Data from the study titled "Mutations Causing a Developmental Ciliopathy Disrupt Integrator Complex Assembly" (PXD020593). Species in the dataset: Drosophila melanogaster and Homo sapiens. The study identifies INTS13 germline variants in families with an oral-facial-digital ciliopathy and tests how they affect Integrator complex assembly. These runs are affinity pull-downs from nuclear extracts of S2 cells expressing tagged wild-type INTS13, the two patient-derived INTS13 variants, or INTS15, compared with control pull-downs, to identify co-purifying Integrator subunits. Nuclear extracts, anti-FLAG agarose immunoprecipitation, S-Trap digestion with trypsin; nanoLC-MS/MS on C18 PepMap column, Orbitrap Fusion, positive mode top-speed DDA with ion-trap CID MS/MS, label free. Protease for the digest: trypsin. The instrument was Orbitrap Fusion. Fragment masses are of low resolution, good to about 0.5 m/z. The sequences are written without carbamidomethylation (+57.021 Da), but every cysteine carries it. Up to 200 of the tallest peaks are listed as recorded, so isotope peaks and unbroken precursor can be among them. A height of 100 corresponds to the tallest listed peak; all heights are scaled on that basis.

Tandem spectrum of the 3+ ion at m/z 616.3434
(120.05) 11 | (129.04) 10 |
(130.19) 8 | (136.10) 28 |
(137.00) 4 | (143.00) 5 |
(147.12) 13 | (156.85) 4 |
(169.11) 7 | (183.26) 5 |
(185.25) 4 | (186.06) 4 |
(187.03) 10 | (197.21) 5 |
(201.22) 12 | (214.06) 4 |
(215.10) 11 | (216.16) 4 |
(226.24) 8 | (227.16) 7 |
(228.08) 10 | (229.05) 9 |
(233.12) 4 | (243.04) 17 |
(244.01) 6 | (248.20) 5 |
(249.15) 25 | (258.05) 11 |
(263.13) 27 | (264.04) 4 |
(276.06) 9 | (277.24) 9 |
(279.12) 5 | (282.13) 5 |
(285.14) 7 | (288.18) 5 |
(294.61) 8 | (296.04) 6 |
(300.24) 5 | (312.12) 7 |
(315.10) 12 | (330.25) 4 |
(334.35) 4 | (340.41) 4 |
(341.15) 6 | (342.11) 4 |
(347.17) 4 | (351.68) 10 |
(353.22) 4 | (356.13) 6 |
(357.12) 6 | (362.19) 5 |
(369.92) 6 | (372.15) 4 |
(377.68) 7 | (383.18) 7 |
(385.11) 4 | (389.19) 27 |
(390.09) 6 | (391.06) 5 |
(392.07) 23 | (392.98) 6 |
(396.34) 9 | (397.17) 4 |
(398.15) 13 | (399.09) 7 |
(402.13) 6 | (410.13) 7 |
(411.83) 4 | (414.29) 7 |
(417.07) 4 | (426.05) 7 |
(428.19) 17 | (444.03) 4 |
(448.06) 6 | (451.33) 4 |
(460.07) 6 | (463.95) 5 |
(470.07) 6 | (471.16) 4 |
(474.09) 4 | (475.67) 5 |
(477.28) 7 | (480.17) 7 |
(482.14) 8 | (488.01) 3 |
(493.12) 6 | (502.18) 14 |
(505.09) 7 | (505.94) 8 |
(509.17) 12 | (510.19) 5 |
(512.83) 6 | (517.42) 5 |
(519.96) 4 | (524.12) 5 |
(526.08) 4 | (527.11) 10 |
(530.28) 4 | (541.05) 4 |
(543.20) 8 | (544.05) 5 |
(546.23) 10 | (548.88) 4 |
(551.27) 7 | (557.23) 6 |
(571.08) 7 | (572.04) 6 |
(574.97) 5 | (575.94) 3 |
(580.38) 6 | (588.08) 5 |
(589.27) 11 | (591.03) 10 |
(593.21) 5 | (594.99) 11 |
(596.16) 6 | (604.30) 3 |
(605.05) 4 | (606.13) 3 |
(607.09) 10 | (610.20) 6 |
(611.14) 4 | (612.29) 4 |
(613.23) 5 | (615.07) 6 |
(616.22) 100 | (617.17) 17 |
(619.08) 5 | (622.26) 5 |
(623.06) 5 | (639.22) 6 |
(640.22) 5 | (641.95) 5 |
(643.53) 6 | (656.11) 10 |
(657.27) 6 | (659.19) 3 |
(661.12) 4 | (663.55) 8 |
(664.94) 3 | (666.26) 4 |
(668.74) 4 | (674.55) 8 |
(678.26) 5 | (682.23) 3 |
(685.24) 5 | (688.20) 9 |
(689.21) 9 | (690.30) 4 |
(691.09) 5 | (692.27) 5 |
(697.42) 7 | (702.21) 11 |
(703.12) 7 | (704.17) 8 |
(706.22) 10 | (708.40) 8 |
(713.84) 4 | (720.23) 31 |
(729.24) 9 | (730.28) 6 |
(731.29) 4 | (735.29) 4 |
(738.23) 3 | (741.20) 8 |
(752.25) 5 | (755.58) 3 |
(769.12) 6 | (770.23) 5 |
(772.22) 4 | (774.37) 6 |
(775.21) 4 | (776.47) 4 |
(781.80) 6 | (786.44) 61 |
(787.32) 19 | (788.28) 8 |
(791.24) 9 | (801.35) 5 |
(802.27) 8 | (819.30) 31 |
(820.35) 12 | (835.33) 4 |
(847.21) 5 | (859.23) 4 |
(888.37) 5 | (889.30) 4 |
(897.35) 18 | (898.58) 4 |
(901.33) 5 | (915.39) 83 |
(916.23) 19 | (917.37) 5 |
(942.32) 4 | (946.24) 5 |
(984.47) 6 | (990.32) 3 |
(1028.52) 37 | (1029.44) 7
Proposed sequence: IYDITNVLEGINILEK, probability 99%
PTMs: none | Calculated monoisotopic mass: 1846.0088 Da | Share of listed intensity explained: 28% | Bonds covered: 9 of 15 | Species: Drosophila melanogaster
Assignments: 129.04: y1-18 | 136.10: immonium Y | 147.12: y1 | 249.15: a2 | 258.05: y2-18 | 276.06: y2 | 389.19: y3 | 390.09: y3 iso1 | 392.07: b3 | 392.98: b3 iso1 | 502.18: y4 | 505.09: b4 | 702.21: b6-18 | 720.23: b6 | 786.44: y7 or b14^2 | 802.27: b7-17 | 819.30: b7 | 820.35: b7 iso1 | 915.39: y8 | 916.23: y8 iso1 | 1028.52: y9 | 1029.44: y9 iso1